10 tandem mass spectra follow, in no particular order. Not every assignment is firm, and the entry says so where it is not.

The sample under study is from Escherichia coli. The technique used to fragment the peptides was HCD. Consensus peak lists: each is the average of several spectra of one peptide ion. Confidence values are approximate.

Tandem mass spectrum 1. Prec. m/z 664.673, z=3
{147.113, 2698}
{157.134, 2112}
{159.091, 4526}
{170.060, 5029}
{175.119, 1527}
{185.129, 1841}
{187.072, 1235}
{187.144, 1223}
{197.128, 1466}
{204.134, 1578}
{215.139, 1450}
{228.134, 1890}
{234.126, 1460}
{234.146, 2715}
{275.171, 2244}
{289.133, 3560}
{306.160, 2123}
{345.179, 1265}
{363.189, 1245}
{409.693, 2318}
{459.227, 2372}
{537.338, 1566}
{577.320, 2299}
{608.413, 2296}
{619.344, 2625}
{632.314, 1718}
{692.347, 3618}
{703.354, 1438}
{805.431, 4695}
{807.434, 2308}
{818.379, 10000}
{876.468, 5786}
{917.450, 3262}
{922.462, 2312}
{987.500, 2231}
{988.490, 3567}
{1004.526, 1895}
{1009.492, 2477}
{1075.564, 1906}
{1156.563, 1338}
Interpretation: YRSPQADVAQALDTLESK [0.99]
Backbone bonds with an ion: 12 of 17 | Protein match: Nicotinate phosphoribosyltransferase (pncB, P18133) | Location: 136-153 | Organism: Escherichia coli | Order taken from the database: Y1-Q5, T14-L15
Labelled peaks:
147.113: y1
157.134: AL-CO internal
185.129: AL internal
187.072: AD internal
187.144: TL-CO internal
197.128: TL-H2O internal
215.139: TL internal
234.146: y2
345.179: y3-H2O
363.189: y3
409.693: b7 2+
459.227: b8 2+
577.320: y5
632.314: b5
692.347: y6
703.354: b6
805.431: y7
818.379: b7
876.468: y8
917.450: b8
987.500: y9-NH3
988.490: b9
1004.526: y9
1075.564: y10

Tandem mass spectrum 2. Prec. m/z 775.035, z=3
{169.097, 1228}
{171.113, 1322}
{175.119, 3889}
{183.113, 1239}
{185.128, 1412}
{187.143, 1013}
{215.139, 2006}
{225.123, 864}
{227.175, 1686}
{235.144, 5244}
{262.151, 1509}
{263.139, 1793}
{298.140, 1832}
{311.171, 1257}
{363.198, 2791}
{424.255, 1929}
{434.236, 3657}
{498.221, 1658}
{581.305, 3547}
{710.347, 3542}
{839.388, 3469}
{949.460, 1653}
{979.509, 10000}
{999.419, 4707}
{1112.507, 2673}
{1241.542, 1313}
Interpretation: YVPGSPLPAEAELC(cam)EEFATSR [0.99]
Backbone bonds with an ion: 11 of 20 | Protein match: Galactonate operon transcriptional repressor (dgoR, P31460) | Location: 22-42 | Organism: Escherichia coli | Order taken from the database: Y1-V2, P3-A11
Labelled peaks:
169.097: PA internal
175.119: y1
235.144: a2
262.151: y2
263.139: b2
298.140: PAE internal
363.198: y3
434.236: y4
498.221: PAEAE internal
581.305: y5
710.347: y6
839.388: y7
999.419: y8
1112.507: y9
1241.542: y10

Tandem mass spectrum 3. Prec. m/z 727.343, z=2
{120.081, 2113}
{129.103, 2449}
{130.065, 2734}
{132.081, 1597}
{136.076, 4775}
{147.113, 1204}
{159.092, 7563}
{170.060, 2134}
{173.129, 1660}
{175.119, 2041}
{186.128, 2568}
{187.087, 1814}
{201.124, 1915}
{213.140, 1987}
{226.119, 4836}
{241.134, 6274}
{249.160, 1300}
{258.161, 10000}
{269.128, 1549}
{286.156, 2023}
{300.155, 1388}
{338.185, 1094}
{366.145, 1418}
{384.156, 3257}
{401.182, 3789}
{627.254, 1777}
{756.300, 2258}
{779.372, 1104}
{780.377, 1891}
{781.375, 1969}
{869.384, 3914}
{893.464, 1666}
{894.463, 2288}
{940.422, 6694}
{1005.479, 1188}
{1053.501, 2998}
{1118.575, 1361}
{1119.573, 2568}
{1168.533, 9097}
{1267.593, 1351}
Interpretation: WVDIALEC(cam)ERY [0.99]
Backbone bonds with an ion: 8 of 10 | Order taken from the database: C8-E9, R10-Y11
Labelled peaks:
136.076: imm(Y)
159.092: imm(W)
258.161: a2
286.156: b2
300.155: DIA internal
338.185: y2
401.182: b3
627.254: y4
756.300: y5
869.384: y6
940.422: y7
1053.501: y8
1168.533: y9
1267.593: y10

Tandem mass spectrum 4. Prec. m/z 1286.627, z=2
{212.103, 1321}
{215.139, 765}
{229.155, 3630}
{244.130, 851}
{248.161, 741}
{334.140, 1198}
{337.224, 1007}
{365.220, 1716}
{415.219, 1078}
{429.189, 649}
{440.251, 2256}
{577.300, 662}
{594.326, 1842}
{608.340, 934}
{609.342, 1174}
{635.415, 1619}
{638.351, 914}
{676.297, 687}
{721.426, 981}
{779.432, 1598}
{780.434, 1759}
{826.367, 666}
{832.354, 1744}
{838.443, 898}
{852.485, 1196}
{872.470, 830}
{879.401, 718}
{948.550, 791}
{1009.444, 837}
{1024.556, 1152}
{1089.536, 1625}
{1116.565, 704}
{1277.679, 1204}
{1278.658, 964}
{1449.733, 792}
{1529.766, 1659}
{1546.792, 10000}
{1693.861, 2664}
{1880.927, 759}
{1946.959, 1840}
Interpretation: YSTVQNWFPGDNNTGGILNFVTK [0.90]
Backbone bonds with an ion: 8 of 22 | Protein match: Iron-sulfur cluster assembly protein SufB (sufB, P77522) | Location: 281-303 | Organism: Escherichia coli | Order taken from the database: Y1-W7, G10-D11, N12-T14, G15-I17, N19-V21, T22-K23
Labelled peaks:
248.161: y2
334.140: b3-H2O
429.189: QNW internal
608.340: y5
676.297: b6-NH3
721.426: y6
879.401: b7
948.550: y9
1009.444: b8-NH3
1277.679: y12
1449.733: y14
1529.766: y15-NH3
1546.792: y15
1693.861: y16

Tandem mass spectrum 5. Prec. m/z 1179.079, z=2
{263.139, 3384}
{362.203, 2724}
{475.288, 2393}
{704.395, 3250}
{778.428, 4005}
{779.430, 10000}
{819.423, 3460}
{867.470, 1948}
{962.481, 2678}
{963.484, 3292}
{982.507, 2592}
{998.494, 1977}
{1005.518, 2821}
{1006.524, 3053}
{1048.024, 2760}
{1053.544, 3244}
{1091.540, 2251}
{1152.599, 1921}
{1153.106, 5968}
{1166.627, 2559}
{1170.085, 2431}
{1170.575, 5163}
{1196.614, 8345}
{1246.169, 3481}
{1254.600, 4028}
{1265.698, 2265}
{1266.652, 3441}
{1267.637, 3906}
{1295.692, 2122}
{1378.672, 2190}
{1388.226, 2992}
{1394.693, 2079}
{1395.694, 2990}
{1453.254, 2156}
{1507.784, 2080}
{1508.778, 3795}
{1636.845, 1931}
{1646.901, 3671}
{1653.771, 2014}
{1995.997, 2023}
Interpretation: YVVDDEKLQN(deam)FSVDTQLQSK [0.65]; or YVVDDEKLQ(deam)NFSVDTQLQSK [0.35]
Protein match: Ferrichrome outer membrane transporter/phage receptor (fhuA, P06971) | Location: 378-397 | Organism: Escherichia coli
Labelled peaks for the leading candidate:
263.139: b2
362.203: b3
475.288: y4
704.395: y6
819.423: y7
962.481: b8
998.494: b17 2+
1005.518: y9
1006.524: y9 isotope
1048.024: y18 2+
1053.544: b18-H2O 2+
1152.599: y10
1170.085: precursor-H2O 2+
1170.575: precursor-NH3 2+
1267.637: y11
1378.672: y12-NH3
1395.694: y12
1508.778: y13
1636.845: y14
1653.771: b14
1995.997: b17

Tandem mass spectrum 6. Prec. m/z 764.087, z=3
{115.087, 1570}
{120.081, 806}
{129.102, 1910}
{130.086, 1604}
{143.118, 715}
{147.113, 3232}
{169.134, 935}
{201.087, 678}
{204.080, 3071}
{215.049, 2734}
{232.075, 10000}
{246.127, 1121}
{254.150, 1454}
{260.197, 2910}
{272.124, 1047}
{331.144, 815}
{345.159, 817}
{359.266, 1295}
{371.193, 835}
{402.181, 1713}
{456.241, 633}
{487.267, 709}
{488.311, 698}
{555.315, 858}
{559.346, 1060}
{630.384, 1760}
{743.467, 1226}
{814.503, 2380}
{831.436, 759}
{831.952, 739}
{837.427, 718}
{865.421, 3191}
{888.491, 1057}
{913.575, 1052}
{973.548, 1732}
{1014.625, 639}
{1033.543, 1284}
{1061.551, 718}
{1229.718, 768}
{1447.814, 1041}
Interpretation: AC(cam)IGIITNPVNTTVAIAAEVLK plus a sodium ion in place of a proton (+21.982 Da), site not determined [0.90]
Protein match: Malate dehydrogenase (mdh, P61889) | Location: 112-133 | Organism: Escherichia coli
Labelled peaks:
129.102: y1-H2O
130.086: y1-NH3
147.113: y1
204.080: a2
232.075: b2
260.197: y2
331.144: C(cam)IG internal
345.159: b3
359.266: y3
402.181: b4
831.952: y16 2+
888.491: y17 2+
973.548: y19 2+
1447.814: y14

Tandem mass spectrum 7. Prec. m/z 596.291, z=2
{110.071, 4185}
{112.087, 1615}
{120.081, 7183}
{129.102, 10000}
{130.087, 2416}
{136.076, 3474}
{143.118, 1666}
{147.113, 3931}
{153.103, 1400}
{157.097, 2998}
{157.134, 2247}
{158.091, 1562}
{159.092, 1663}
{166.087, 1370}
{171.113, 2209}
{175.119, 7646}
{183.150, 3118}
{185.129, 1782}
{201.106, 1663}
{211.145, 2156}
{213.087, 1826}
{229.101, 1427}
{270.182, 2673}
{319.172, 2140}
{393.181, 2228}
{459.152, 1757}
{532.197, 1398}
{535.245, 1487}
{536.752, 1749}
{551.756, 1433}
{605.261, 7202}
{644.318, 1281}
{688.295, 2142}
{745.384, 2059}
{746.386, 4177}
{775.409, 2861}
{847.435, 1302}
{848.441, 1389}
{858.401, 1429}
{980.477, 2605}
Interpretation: GVLAVM(ox)PDMDK [0.99]
Backbone bonds with an ion: 5 of 10 | Protein match: Polyribonucleotide nucleotidyltransferase (pnp, P05055) | Location: 410-420 | Organism: Escherichia coli | Order taken from the database: G1-V2, A4-M6, P7-D8, M9-D10
Labelled peaks:
129.102: a2
130.087: y1-NH3
147.113: y1
157.097: b2
270.182: b3
393.181: y3
459.152: PDMD internal
605.261: y5
688.295: y6-CH4SO
858.401: y8-CH4SO

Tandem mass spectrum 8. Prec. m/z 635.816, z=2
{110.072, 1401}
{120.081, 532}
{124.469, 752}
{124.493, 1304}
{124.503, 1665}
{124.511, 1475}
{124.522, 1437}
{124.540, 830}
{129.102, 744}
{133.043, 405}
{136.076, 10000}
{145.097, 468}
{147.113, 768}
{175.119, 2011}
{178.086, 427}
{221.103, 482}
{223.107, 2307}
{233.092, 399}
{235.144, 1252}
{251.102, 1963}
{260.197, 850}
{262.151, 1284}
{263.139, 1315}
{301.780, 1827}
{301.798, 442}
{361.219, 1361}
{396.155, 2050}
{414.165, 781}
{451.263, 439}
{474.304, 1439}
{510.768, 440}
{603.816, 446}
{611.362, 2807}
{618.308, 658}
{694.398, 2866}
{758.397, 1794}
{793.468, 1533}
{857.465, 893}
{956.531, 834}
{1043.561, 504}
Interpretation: YSYVM(ox)HLVSR [0.99]
Backbone bonds with an ion: 8 of 9 | Protein match: Anthranilate synthase component 1 (trpE, P00895) | Location: 393-402 | Organism: Escherichia coli | Order taken from the database: Y1-S2
Labelled peaks:
110.072: imm(H)
136.076: imm(Y)
175.119: y1
223.107: a2
233.092: b2-H2O
235.144: YV-CO internal
251.102: b2
262.151: y2
263.139: YV internal
361.219: y3
396.155: b3-H2O
414.165: b3
474.304: y4
510.768: y8 2+
603.816: precursor-CH4SO 2+
611.362: y5
694.398: y6-CH4SO
758.397: y6
793.468: y7-CH4SO
857.465: y7
956.531: y8-CH4SO
1043.561: y9-CH4SO

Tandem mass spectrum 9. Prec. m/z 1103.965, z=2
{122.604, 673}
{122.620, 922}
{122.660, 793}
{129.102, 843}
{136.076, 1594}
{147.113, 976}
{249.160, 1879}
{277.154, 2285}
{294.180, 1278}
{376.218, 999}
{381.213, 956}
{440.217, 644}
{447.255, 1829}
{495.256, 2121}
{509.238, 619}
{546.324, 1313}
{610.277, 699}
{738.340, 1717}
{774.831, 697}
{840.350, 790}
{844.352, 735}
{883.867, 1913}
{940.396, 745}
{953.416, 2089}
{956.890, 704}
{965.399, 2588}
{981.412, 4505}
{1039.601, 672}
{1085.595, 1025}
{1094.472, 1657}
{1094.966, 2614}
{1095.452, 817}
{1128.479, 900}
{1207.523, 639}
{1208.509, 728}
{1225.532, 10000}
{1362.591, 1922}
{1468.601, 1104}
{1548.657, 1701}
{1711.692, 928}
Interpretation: YLYSMGEHPSTSDQ(deam)DNSFK [0.90]; or YLYSMGEHPSTSDQDN(deam)SFK [0.10]
Backbone bonds with an ion: 10 of 18 | Protein match: Outer membrane protein assembly factor BamA (bamA, P0A940) | Location: 548-566 | Organism: Escherichia coli | Order taken from the database: Y1-L2, S4-E7, P9-D13
Labelled peaks for the leading candidate:
129.102: y1-H2O
136.076: imm(Y)
147.113: y1
249.160: a2
277.154: b2
294.180: y2
381.213: y3
440.217: b3
495.256: y4
509.238: b4-H2O
610.277: y5
844.352: b7
953.416: a8
956.890: y17-H2O 2+
981.412: b8
1094.966: precursor-H2O 2+
1095.452: precursor-NH3 2+
1208.509: y11-H2O
1468.601: b13

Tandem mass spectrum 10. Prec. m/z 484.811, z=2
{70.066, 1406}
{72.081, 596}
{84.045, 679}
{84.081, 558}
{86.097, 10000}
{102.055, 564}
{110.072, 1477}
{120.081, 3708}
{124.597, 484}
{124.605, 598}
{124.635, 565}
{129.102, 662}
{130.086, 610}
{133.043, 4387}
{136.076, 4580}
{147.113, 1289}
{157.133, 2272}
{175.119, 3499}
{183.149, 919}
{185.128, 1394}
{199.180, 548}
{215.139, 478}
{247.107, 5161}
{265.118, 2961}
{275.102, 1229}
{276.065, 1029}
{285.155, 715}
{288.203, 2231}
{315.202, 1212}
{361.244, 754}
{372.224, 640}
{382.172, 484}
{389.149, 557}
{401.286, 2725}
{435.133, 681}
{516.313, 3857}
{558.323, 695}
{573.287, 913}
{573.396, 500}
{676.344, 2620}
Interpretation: ALLLATAPAK [0.90]
Backbone bonds with an ion: 4 of 9 | Protein match: N-glycosidase YbiA (ybiA, P30176) | Location: 113-122 | Organism: Escherichia coli | Order taken from the database: A1-L2, A5-A7, P8-A9
Labelled peaks:
70.066: imm(P)
84.081: imm(K-NH3)
86.097: imm(L/I)
129.102: y1-H2O
130.086: y1-NH3
147.113: y1
157.133: a2
185.128: b2
315.202: y3
558.323: y6